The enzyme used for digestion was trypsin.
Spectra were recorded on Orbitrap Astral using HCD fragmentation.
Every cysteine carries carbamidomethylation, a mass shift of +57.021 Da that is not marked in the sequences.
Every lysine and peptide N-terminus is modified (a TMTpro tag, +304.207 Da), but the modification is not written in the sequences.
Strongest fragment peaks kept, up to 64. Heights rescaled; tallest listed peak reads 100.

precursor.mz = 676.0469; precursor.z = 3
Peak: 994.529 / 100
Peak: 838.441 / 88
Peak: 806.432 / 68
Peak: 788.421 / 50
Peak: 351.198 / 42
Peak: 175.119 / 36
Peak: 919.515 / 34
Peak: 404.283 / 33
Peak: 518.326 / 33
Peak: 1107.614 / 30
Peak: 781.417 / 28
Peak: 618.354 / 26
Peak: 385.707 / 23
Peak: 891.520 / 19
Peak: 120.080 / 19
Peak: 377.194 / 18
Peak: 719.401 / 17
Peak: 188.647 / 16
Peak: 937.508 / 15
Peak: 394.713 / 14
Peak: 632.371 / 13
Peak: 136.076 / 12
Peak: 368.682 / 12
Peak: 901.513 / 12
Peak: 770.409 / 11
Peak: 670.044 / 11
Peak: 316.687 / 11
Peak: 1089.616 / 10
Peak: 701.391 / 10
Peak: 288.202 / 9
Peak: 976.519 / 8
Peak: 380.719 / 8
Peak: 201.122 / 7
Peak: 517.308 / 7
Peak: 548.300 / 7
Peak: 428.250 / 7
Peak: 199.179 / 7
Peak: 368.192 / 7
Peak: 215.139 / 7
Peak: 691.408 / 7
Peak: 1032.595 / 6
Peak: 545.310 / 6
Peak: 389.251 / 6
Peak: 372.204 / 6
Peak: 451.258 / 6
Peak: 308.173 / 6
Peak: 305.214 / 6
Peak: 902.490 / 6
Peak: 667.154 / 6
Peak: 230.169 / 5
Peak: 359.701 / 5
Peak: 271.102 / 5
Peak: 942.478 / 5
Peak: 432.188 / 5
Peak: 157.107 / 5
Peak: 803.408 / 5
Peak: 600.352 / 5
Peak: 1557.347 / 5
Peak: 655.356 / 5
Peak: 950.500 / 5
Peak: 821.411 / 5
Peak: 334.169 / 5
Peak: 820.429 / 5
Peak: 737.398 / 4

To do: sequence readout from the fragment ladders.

Since the precursor at m/z 676.0469 has charge 3+, its neutral mass is 2025.119 Da.

y series, read from the C-terminus, starting from water plus a proton (19.018):
y1 175.119: +156.101 = R
y2 288.202: +113.083 = L/I
y3 389.251: +101.049 = T
y4 517.308: +128.057 = Q
y5 618.354: +101.046 = T
y6 781.417: +163.063 = Y
y7 838.441: +57.024 = G
y8 937.508: +99.067 = V
y9 994.529: +57.021 = G
y10 1107.614: +113.085 = L/I
Beyond the last y ion, up to the whole peptide (MH+): 918.51 = residues not identified by this step

Stepping through the b ions from the N-terminus, beginning from a proton (1.007):
b1 404.283: +403.276 = V with the terminal +304.21
b2 518.326: +114.043 = N
b3 632.371: +114.045 = N
b4 719.401: +87.030 = S
b5 806.432: +87.031 = S
b6 919.515: +113.083 = L/I
b7 1032.595: +113.080 = L/I
b8 1089.616: +57.021 = G

This spectrum was matched to VNNSSLIGVGYTQTLR, which has a computed mass of 2025.118 Da. Telling L from I takes more than these masses.

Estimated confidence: 0.99
Peak identities:
y(1) 175.119
y(2) 288.202
y(3) 389.251
y(4) 517.308
y(5) 618.354
y(6) 781.417
y(7) 838.441
y(8) 937.508
y(9) 994.529
y(10) 1107.614
b(1) 404.283
b(2) 518.326
b(3) 632.371
b(4) 719.401
b(5) 806.432
b(6) 919.515
b(7) 1032.595
b(8) 1089.616
y(1)-H2O 157.107
y(5)-H2O 600.352
y(7)-H2O 820.429
y(7)-NH3 821.411
y(9)-H2O 976.519
y(10)-H2O^2+ 545.310
y(15)-NH3^2+ 803.408
b(4)-H2O 701.391
b(5)-H2O 788.421
b(6)-H2O 901.513
b(6)-NH3 902.490
a(4) 691.408
a(6) 891.520
precursor-H2O^3+ 670.044
int SL 201.122
int TL 215.139
imm. Y 136.076
tag ion 305.214